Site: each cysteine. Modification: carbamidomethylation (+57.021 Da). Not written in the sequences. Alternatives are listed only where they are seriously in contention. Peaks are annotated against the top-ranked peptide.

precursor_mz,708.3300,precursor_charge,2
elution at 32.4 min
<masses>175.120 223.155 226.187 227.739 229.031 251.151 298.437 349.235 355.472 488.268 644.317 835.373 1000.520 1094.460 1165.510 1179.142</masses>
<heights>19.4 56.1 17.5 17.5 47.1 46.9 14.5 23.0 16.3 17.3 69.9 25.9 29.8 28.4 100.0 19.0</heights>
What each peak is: 175.120 [y1], 835.373 [y7], 1165.510 [y10], 251.151 [b2], 223.155 [a2]
Match: HLACVSQDGCLR, probability 90%
Modifications: only the fixed ones | Calculated mass: 1414.6446 Da | Intensity explained: 45% | Cleavages seen: 3 of 11 | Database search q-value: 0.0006 | Source protein: Dystrophia myotonica WD repeat-containing protein (DMWD, Q09019) | Location: 298-309 | Organism: Homo sapiens | Precursor neutral mass: 1414.645 Da | Stretches of unproven order: H1-L2, A3-V5, S6-L11

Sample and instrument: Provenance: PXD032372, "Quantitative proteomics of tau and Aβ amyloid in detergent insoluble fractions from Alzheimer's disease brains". Sample: Homo sapiens. Experimental condition: material: frontal cortex; clinical group: Alzheimer's disease. The digesting enzyme was trypsin. Spectra were acquired by HCD fragmentation; the instrument was Orbitrap Eclipse.